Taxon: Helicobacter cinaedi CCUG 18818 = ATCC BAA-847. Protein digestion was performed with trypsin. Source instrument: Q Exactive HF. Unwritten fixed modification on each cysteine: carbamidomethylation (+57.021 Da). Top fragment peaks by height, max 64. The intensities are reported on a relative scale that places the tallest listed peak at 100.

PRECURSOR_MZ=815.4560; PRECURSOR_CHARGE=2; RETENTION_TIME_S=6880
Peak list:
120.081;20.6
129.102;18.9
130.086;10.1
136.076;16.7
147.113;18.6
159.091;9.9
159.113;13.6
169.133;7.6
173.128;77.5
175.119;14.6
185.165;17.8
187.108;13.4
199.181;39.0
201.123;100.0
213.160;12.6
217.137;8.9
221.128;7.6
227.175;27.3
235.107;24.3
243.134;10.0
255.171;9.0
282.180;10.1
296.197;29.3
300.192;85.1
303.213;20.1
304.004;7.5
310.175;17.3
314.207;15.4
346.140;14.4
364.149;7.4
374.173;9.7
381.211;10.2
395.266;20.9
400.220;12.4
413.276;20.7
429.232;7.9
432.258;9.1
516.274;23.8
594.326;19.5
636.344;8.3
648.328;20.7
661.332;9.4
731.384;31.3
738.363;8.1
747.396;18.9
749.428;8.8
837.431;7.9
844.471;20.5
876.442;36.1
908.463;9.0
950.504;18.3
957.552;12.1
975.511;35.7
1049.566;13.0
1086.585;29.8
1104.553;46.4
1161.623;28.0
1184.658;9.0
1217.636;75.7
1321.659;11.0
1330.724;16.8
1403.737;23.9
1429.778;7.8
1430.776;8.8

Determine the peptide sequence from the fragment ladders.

The uncharged mass of the precursor at m/z 815.4560 (2+) is 1628.897 Da.

y series read C-terminus first; origin at water plus a proton (19.018):
y1 147.113: +128.095 = K
y2 310.175: +163.062 = Y
y3 381.211: +71.036 = A
y5 594.326: +213.115 = a gap that fits G + R, or N + V (order open)
y6 731.384: +137.058 = H
y7 844.471: +113.087 = L/I
y8 957.552: +113.081 = L/I
y9 1086.585: +129.033 = E
y10 1217.636: +131.051 = M
y11 1330.724: +113.088 = L/I
y12 1429.778: +99.054 = V
Last y -> MH+ (whole peptide): 200.13 = a gap that fits L/I + S, or T + V (order open)

From the N-terminus, the b series, with one proton (1.007) as its origin:
b2 201.123: +200.116 = a gap that fits L/I + S, or T + V (order open)
b3 300.192: +99.069 = V
b4 413.276: +113.084 = L/I

Reading, N- to C-terminus: (200.116 Da)VLMELLH(213.115 Da)AYK (unresolved stretches are given as masses). Each L may be isoleucine.

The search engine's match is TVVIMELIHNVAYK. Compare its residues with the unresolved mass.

200.116: TV, 200.116 by calculation
213.115: NV, 213.111 by calculation
Total: 1628.896 Da calculated, 1628.897 Da from the precursor.

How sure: 0.99
Peak assignments: b2 = 201.123, b3 = 300.192, a2 = 173.128, y10 = 1217.636, LI-28 internal = 199.181, y6 = 731.384, y9 = 1086.585, LI internal = 227.175, AY internal = 235.107, b4-18 = 395.266, b4 = 413.276, y7 = 844.471, y5 = 594.326, y1-18 = 129.102, y1 = 147.113, VI-28 internal = 185.165, y2 = 310.175, y11 = 1330.724, imm(Y) = 136.076, VI internal = 213.160, y8 = 957.552, y3 = 381.211, y1-17 = 130.086, b3-18 = 282.180, EL internal = 243.134, IME internal = 374.173, y12 M+1 = 1430.776, y12 = 1429.778